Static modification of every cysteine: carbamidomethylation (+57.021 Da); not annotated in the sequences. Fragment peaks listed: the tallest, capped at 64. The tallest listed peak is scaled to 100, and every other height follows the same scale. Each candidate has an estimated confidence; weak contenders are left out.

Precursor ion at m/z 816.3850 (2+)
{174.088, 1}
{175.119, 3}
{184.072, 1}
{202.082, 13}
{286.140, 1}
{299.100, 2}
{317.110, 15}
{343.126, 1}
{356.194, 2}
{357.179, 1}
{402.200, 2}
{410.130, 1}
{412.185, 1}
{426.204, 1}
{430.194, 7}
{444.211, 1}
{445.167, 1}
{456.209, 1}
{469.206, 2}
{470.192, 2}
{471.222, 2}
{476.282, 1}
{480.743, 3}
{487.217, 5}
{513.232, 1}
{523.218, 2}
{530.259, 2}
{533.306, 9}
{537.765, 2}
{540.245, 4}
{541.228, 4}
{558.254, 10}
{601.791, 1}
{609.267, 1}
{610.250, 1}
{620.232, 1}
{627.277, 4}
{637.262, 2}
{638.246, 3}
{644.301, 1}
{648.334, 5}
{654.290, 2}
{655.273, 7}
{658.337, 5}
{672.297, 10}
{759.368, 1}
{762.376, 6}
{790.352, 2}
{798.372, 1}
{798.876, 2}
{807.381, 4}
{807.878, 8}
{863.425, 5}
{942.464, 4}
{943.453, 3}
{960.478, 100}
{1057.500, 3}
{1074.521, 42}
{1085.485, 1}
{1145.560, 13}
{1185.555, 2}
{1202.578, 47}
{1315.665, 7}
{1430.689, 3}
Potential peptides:
#1 NSDLGANPTNDGSTIR (firm)
Modified residues: none; Calculated mass: 1630.7547 Da; Precursor error: +0.5 ppm; Backbone bonds with an ion: 13 of 15; Source protein: Ribosome-recycling factor (frr, A0A0D8FWE9); Location: 89-104; Precursor neutral mass: 1630.755 Da; Residues the ladder does not order: S13-I15
Peaks accounted for:
175.119	y1 +R
476.282	y4 +STI
533.306	y5 +G
648.334	y6 +D
762.376	y7 +N
863.425	y8 +T
960.478	y9 +P
480.743	y9++
1074.521	y10 +N
537.765	y10++
1145.560	y11 +A
1202.578	y12 +G
601.791	y12++
1315.665	y13 +L
658.337	y13++
1430.689	y14 +D
759.368	y15++ +S
202.082	b2 +NS
317.110	b3 +D
430.194	b4 +L
487.217	b5 +G
558.254	b6 +A
672.297	b7 +N
942.464	y9-H2O
943.453	y9-NH3
1057.500	y10-NH3
1185.555	y12-NH3
184.072	b2-H2O
299.100	b3-H2O
412.185	b4-H2O
469.206	b5-H2O
470.192	b5-NH3
540.245	b6-H2O
541.228	b6-NH3
654.290	b7-H2O
655.273	b7-NH3
174.088	a2
402.200	a4
530.259	a6
644.301	a7
807.381	precursor-H2O++
807.878	precursor-NH3++
286.140	int(DLG)
356.194	int(LGAN)
357.179	int(DLGA)

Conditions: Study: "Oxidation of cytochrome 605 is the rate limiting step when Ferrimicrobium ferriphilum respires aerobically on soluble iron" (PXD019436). Species of origin: Ferrimicrobium acidiphilum DSM 19497. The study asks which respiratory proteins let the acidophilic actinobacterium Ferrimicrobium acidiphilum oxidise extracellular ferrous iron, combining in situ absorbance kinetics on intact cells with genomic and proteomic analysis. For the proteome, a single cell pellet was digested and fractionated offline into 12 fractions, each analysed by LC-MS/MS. The sample: strain: DSM 19497; material: cells. The enzyme used for digestion was trypsin. Precursors were fragmented using HCD; instrument: Orbitrap Fusion.